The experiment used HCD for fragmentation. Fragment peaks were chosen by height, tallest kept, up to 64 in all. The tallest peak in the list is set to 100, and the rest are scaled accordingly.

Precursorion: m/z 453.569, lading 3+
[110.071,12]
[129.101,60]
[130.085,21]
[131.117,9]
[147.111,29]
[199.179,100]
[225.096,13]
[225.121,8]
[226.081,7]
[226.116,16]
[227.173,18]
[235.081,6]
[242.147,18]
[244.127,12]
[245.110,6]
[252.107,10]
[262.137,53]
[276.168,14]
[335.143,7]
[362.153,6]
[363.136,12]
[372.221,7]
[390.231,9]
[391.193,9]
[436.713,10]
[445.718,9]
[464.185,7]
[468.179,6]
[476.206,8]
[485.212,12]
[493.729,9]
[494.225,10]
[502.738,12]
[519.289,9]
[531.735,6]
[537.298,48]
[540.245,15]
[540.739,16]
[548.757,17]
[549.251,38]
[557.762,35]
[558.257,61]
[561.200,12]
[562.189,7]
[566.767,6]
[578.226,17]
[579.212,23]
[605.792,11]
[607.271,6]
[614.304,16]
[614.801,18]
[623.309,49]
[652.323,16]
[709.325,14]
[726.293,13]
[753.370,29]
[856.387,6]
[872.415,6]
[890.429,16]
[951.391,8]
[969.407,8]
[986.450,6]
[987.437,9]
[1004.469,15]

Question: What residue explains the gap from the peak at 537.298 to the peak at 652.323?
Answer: A residue mass of 115.027, that of aspartate (D), matches the observed gap of 115.025.

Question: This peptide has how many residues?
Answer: Residue count: 11.

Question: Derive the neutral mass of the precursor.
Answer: Computed: 1357.685 Da. Method: (m/z − 1.00728) × 3.

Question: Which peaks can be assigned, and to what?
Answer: 147.11 y1 +K, 262.14 y2 +D, 390.23 y3 +K, 537.30 y4 +F, 652.32 y5 +D, 753.37 y6 +T, 890.43 y7 +H, 445.72 y7^2+, 1004.47 y8 +N, 502.74 y8^2+, 566.77 y9^2+ +Q, 623.31 y10^2+ +L, 227.17 b2 +IL, 129.10 y1-18, 130.09 y1-17, 244.13 y2-18, 245.11 y2-17, 372.22 y3-18, 519.29 y4-18, 872.42 y7-18, 436.71 y7-18^2+, 987.44 y8-17, 493.73 y8-18^2+, 494.23 y8-17^2+, 557.76 y9-18^2+, 558.26 y9-17^2+, 614.30 y10-18^2+, 614.80 y10-17^2+, 199.18 a2, 242.15 internal-LQ, 252.11 internal-NH, 276.17 internal-FK, 391.19 internal-DFK, 468.18 internal-NHTD, 110.07 immonium H

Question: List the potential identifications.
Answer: ILQNHTDFKDK - firm

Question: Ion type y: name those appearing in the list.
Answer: y1, y2, y3, y4, y5, y6, y7, y8, y9 and y10.

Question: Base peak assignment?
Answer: m/z 199.179 corresponds to a2, i.e. the first 2 residues (IL), charge 1+, minus CO.

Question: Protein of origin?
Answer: Histone-arginine methyltransferase CARM1 (CARM1, Q86X55), residues 176 to 186.

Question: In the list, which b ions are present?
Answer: b2.